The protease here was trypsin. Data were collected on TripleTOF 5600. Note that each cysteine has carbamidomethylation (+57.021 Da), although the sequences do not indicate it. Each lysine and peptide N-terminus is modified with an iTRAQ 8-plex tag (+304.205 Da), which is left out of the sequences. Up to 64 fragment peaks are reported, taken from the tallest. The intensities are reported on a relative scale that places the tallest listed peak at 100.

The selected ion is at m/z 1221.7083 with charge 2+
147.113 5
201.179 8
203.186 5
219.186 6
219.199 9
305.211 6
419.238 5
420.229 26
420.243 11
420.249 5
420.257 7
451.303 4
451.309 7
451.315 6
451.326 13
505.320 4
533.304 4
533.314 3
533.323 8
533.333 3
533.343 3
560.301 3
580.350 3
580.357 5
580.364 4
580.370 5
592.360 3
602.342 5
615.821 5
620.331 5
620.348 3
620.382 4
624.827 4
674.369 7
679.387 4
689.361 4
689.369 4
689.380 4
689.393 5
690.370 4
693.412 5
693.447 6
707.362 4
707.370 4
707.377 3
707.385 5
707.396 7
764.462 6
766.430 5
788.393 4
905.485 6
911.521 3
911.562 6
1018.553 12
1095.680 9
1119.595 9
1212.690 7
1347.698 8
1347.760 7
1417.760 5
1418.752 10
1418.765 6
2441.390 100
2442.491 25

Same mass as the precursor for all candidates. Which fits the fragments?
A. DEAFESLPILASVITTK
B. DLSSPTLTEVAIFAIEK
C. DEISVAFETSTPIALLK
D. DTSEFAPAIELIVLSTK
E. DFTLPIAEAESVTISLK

The answer is DLSSPTLTEVAIFAIEK, option B.

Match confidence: 99%
Fragment assignments:
tag ion 305.211
b1 420.243
y1 451.315
a2 505.320
b2 533.323
y2 580.364
a3 592.360
b3-H2O 602.342
b3 620.348
a4 679.387
b4-H2O 689.380
y3 693.447
b4 707.385
b6 905.485
y5 911.562
b7 1018.553
y7 1095.680
precursor-H2O^2 1212.690
b11 1418.765